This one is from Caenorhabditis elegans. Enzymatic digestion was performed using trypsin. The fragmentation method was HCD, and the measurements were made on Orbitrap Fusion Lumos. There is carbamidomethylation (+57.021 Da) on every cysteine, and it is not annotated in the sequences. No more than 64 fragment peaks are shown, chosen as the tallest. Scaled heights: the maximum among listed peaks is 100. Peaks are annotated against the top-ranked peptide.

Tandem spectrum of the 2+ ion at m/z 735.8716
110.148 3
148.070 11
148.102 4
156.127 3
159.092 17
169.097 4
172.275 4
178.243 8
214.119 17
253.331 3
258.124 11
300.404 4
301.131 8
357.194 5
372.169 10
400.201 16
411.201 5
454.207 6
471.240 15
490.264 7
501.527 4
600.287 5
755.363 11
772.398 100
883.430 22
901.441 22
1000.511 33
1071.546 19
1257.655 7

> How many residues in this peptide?
13 residues long.

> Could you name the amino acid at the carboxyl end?
Lysine, written K.

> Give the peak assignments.
y(4): 490.264
y(7) +PGQ: 772.398
y(8) +E: 901.441
y(9) +V: 1000.511
y(10) +A: 1071.546
b(2) +VN: 214.119
b(3) +W: 400.201
b(4) +A: 471.240
y(8)-18: 883.430
b(4)-17: 454.207
internal WA: 258.124
internal NW: 301.131
internal WAV: 357.194
internal NWA: 372.169
internal PGQQ: 411.201
imm W: 159.092

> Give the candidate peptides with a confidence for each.
VNWAVEPGQQQSK (99%)

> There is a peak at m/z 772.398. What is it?
Identity of m/z 772.398: y(7) - the last 7 residues (PGQQQSK), charge 1+.

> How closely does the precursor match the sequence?
m/z (calc) = 735.8704; error = +1.6 ppm.

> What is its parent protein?
Cytotoxic granule-associated RNA binding protein tiar-1 (tiar-1, Q95QV8), residues 116 to 128.